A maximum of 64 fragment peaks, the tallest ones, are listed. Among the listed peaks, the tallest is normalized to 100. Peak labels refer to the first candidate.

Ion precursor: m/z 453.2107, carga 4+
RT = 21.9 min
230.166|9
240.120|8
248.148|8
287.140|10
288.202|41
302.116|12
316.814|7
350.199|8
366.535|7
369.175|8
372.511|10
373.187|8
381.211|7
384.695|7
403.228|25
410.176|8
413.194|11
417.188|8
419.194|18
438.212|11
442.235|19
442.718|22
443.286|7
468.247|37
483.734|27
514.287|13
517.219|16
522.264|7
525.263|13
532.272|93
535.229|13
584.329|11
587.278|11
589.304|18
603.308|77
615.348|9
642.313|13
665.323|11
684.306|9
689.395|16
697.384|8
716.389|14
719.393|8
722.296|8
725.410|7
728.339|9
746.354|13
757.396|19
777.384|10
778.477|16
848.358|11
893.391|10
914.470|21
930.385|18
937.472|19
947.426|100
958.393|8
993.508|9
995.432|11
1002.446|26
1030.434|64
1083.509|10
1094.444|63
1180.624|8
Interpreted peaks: 288.20: y2, 403.23: y3, 532.27: y4, 603.31: y5, 716.39: y6, 413.19: b3, 1094.44: b9, 930.39: b8-NH3
Interpretation: HM(+15.99)KHPQGDM(+15.99)IAEDIR
Chance of being right: 99%
Modifications: oxidation on M2 and oxidation on M9; Backbone bonds with an ion: 6 of 14; Protein match: Periplakin (PPL, O60437); Position in protein: 94-108; Measured neutral mass: 1808.814 Da; Stretches of unproven order: H1-K3, H4-M9, I14-R15

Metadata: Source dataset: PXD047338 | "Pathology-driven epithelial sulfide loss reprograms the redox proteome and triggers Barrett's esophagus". Organism of origin: Homo sapiens. Experimental condition: material: esophageal biopsy. enzyme=trypsin. Instrument: timsTOF Pro 2.